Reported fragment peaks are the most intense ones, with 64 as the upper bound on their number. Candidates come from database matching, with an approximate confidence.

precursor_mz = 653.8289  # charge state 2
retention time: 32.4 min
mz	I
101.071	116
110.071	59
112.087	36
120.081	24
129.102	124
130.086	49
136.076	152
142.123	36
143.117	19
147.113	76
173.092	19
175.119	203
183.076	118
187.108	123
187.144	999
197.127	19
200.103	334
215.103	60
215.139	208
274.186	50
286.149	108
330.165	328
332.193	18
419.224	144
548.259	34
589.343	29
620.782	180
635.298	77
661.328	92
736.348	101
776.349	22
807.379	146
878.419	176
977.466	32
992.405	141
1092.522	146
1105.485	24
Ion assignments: 187.144 a2, 330.165 b3, 215.139 b2, 878.419 y9, 1092.522 y11, 807.379 y8, 419.224 y4, 129.102 y1-H2O, 187.108 int DV-CO, 736.348 y7, 635.298 y6, 147.113 y1, 215.103 int DV, 130.086 y1-NH3, 548.259 y5, 197.127 b2-H2O, 173.092 int AT, 332.193 y3
Proposed sequence: TIDVAATSESNAK (almost certain)
Mods: none
Calculated mass: 1305.6412 Da
Backbone bonds with an ion: 10 of 12
Neutral mass: 1305.643 Da
Order taken from the database: T1-I2, N11-A12

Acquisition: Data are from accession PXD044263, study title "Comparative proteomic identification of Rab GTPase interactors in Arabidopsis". Source species: Arabidopsis thaliana. Experimental condition: strain: Col-0; material: roots; treatment: naphthyl acetic acid; dose: 5 µM; time: 3 days after treatment (17 days growth); medium: 0.3x Murashige and Skoog, 1% sucrose, liquid; extract: anti-GFP co-immunoprecipitation of crosslinked microsomes. The peptides come from proteins digested with trypsin. What were the spectra measured on? Q Exactive.